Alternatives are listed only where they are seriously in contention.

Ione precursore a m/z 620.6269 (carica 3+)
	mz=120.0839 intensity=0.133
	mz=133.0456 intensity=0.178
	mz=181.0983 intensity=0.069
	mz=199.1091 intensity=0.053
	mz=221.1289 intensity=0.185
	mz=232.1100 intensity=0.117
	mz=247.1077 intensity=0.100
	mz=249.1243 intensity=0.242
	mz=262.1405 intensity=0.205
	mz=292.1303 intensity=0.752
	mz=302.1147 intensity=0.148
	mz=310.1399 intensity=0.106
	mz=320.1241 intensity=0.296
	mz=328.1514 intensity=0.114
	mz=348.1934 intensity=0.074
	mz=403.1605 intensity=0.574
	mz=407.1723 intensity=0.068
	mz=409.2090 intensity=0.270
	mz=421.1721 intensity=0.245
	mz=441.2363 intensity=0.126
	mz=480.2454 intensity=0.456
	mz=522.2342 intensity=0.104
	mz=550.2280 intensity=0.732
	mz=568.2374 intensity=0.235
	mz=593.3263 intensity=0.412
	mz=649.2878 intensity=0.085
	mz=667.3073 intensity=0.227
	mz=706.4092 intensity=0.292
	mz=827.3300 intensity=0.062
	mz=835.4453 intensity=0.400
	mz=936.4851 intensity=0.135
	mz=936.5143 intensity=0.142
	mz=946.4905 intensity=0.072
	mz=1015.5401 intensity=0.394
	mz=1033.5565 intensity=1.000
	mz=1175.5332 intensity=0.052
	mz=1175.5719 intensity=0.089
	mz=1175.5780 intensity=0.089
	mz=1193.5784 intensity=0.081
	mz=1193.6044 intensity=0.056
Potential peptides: {"[+57.0215]-DFTFVC[+57.0215]PTEIIAFDK": "favoured"}
Neutral mass: 1858.859 Da
Marked peaks:
  181.10 internal PT-H2O
  199.11 internal PT
  221.13 internal FT-CO
  232.11 y4-NH3^2
  249.12 internal FT
  262.14 y2
  292.13 a2
  302.11 b2-H2O
  310.14 internal PTE-H2O
  320.12 b2
  328.15 internal PTE
  348.19 internal TFV
  403.16 b3-H2O
  407.17 internal FVC[+57.0215]
  409.21 y3
  421.17 b3
  441.24 internal PTEI
  480.25 y4
  550.23 b4-H2O
  568.24 b4
  593.33 y5
  649.29 b5-H2O
  667.31 b5
  706.41 y6
  827.33 b6
  835.45 y7
  936.51 y8
  1015.54 y9-H2O
  1033.56 y9
  1175.58 y10-H2O
  1193.58 y10

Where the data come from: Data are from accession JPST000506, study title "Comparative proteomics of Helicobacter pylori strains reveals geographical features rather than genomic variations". The sample: organism: Helicobacter pylori. Protease used: trypsin.